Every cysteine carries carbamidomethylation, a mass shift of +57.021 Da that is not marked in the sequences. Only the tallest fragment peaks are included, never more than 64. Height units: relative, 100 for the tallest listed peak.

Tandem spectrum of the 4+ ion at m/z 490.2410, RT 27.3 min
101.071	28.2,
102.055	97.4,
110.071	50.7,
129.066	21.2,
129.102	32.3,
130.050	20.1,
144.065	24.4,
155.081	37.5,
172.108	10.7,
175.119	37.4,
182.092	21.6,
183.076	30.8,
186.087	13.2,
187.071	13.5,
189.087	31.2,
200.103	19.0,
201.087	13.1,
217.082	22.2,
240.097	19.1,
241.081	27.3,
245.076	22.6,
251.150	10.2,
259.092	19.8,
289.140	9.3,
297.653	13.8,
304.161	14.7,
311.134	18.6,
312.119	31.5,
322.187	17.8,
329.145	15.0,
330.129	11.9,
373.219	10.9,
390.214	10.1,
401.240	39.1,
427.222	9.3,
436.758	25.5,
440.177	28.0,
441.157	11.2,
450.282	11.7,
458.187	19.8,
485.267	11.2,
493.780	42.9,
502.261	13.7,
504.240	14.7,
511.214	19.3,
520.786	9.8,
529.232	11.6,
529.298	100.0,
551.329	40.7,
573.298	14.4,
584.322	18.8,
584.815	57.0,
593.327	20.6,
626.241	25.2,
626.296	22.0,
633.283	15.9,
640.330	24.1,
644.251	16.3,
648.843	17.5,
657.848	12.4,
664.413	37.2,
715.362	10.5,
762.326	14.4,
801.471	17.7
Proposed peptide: QAEEADEQANAHLTKFR, probability 0.99
Elemental formula: C82H128N26O30
Theoretical neutral mass: 1956.9290 Da
Error: +3.0 ppm
Explained intensity: 75%
Bonds covered: 15 of 16
Protein's organism: Homo sapiens
Neutral mass: 1956.935 Da
Order not fixed by the main ion series: Q1-A2
Fragment ions:
a1	101.071
imm(E)	102.055
imm(H)	110.071
a2	172.108
y1	175.119
b2-H2O	182.092
b2-NH3	183.076
int AN	186.087
int AD	187.071
b2	200.103
int AE	201.087
int DE-CO	217.082
int EE-H2O	241.081
int DE	245.076
int HL	251.150
int EE	259.092
b3-H2O	311.134
b3-NH3	312.119
y2	322.187
b3	329.145
int AEE	330.129
y6^2	401.240
y7^2	436.758
b4-H2O	440.177
b4-NH3	441.157
y3	450.282
b4	458.187
y8-NH3^2	485.267
y8^2	493.780
b5-H2O	511.214
y9-NH3^2	520.786
y9^2	529.298
y4	551.329
y10-H2O^2	584.322
y10-NH3^2	584.815
y10^2	593.327
b6-H2O	626.241
b6	644.251
y11-H2O^2	648.843
y11^2	657.848
y5	664.413
y12^2	715.362
y6	801.471

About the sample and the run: Origin (species): Homo sapiens. Recorded for this sample: method: strong cation exchange fractionation; extract: strong cation exchange peptide fraction; fraction: SCX fraction 5. Proteolytic enzyme: trypsin. Spectra were acquired by HCD fragmentation.